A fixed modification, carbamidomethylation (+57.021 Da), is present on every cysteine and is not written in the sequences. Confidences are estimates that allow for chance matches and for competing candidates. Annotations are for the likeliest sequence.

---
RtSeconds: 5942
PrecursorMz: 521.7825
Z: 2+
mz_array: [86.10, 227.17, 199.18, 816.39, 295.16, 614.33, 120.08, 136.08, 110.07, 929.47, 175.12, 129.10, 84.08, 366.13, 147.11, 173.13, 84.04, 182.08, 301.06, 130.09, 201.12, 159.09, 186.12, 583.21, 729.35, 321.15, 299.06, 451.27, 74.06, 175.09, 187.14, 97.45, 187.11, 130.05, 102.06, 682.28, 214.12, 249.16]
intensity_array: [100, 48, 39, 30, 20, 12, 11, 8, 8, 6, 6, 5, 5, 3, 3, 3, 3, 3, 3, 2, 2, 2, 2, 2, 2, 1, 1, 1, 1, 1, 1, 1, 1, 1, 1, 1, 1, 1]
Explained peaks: 175.12: y1 +R; 451.27: y3 +LY; 614.33: y4 +Y; 729.35: y5 +D; 816.39: y6 +S; 929.47: y7 +L; 227.17: b2 +LL; 321.15: y2-NH3; 199.18: a2; 173.13: internal-LS-CO; 201.12: internal-LS; 366.13: internal-SDY; 86.10: imm(L/I); 136.08: imm(Y)
Best candidate: LLSDYLYR
Confidence: 99%
Modified residues: none | Formula: C49H75N11O14 | Mass error: +0.9 ppm | Share of listed intensity explained: 76% | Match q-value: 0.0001

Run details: The protease used was trypsin. Data acquired on Q Exactive Plus.